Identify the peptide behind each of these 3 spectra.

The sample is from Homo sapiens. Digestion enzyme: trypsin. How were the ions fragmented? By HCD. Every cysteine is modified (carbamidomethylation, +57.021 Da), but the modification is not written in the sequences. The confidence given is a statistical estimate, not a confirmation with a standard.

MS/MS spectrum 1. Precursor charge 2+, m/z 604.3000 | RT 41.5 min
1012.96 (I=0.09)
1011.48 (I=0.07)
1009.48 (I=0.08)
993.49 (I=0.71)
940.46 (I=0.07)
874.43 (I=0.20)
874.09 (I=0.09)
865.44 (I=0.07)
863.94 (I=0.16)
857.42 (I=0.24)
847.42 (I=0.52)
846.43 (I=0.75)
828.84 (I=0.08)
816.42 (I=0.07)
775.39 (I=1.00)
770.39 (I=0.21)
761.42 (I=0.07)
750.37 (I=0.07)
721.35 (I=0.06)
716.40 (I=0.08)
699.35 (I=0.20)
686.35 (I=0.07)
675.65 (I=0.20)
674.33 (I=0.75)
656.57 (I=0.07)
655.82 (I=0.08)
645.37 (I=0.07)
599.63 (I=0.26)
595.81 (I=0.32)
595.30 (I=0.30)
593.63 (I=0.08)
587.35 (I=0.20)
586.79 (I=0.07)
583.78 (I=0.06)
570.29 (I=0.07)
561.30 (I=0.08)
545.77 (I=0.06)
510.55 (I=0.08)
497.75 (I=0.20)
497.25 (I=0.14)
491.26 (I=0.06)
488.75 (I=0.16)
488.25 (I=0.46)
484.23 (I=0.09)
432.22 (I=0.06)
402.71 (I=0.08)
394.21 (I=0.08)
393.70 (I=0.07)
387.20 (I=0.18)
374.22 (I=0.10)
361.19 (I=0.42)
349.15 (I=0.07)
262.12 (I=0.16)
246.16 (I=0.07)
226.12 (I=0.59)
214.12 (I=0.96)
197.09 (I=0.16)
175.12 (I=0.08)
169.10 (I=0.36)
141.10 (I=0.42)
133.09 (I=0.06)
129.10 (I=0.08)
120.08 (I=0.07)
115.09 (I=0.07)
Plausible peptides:
1) VNFATWNQAR as its M+1 isotope [strong, 90%]
Calculated monoisotopic mass: 1205.5942 Da | Intensity explained: 47% | Measured neutral mass: 1206.585 Da (M+1 peak)
Ions assigned: y1 = 175.12, y2 = 246.16, y3 = 374.22, y4 = 488.25, y5 = 674.33, y6 = 775.39, y7 = 846.43, y8 = 993.49, y8++ = 497.25, b2 = 214.12, b3 = 361.19, b4 = 432.22, b2-NH3 = 197.09, internal NF = 262.12, F immonium = 120.08, y8++ isotope = 497.75

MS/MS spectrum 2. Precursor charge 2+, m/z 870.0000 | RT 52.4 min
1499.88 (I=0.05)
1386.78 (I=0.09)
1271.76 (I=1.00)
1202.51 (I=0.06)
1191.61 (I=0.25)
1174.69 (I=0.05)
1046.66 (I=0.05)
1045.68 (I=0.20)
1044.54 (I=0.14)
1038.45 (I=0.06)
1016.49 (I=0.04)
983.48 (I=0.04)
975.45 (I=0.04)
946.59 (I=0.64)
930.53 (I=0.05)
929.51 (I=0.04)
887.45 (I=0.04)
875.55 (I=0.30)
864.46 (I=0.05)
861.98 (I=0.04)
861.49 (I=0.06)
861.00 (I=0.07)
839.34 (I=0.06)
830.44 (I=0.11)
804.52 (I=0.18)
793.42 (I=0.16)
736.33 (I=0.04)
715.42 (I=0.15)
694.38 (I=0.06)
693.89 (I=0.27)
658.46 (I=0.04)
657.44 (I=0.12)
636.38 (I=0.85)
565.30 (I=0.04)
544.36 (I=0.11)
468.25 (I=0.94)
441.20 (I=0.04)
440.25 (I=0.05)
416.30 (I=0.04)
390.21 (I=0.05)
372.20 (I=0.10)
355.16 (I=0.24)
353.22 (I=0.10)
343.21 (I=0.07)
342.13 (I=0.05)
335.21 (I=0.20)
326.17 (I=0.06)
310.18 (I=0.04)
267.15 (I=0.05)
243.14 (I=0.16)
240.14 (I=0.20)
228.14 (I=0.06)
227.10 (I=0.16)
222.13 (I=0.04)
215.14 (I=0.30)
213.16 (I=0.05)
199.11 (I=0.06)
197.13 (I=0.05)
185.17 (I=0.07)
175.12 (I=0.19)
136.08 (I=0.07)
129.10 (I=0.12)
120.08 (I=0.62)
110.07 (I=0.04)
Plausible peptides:
1) [-17.0265]-QKIDPEVAAFLQKLR [very strong, 99%]
Calculated monoisotopic mass: 1737.9778 Da | Intensity explained: 70% | Measured neutral mass: 1737.985 Da
Ions assigned: y1 = 175.12, y3 = 416.30, y4 = 544.36, y5 = 657.44, y6 = 804.52, y7 = 875.55, y8 = 946.59, y10 = 1174.69, y11 = 1271.76, y11++ = 636.38, y12 = 1386.78, y12++ = 693.89, y13 = 1499.88, b2 = 240.14, b3 = 353.22, b4 = 468.25, b5 = 565.30, b7 = 793.42, b8 = 864.46, b2-H2O = 222.13, b3-H2O = 335.21, a4 = 440.25, precursor-H2O++ = 861.00, precursor-NH3++ = 861.49, internal PE-CO = 199.11, internal PE = 227.10, internal IDP = 326.17, internal DPE = 342.13, internal DPEV = 441.20, F immonium = 120.08

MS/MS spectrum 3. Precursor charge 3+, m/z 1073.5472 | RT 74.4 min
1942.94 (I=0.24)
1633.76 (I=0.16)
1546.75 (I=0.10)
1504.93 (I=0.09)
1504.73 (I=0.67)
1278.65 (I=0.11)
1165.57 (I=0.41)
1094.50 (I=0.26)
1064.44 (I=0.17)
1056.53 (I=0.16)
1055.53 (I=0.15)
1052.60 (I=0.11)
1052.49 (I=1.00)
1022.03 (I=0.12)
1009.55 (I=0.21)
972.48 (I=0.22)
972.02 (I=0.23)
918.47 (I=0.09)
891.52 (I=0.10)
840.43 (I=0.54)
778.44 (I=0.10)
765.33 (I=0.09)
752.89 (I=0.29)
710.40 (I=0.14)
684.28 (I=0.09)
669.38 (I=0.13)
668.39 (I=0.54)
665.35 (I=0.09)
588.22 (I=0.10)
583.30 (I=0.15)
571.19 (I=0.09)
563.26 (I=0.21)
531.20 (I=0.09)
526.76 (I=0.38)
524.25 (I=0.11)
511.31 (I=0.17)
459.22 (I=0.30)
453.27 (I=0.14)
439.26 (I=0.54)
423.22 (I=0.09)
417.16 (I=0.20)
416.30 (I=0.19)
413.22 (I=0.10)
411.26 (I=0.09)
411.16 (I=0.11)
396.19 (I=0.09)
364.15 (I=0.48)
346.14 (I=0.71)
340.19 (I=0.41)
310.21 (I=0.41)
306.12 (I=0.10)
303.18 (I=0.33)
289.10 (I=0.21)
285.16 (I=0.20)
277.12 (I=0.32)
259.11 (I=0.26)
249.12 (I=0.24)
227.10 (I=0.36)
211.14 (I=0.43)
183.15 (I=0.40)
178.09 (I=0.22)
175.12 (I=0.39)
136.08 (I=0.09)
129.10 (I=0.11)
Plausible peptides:
1) [+42.0106]-YASICQQNGIVPIVEPEILPDGDHDLKR [strong, 90%]
Calculated monoisotopic mass: 3217.6078 Da | Intensity explained: 60% | Measured neutral mass: 3217.620 Da
Ions assigned: y1 = 175.12, y3 = 416.30, y5 = 668.39, y7 = 840.43, y9++ = 526.76, y10++ = 583.30, y13++ = 752.89, y17++ = 972.02, b2 = 277.12, b3 = 364.15, b6 = 765.33, b9 = 1064.44, b2-H2O = 259.11, b3-H2O = 346.14, b4-H2O = 459.22, a1 = 178.09, a2 = 249.12, internal PI-CO = 183.15, internal PI = 211.14, internal EP = 227.10, internal NGI = 285.16, internal CQ = 289.10, internal IVP = 310.21, internal PEI = 340.19, internal QNGI = 413.22, internal CQQ = 417.16, internal PIVE = 439.26, internal PEIL = 453.27, internal CQQN = 531.20, internal PIVEPE = 665.35, Y immonium = 136.08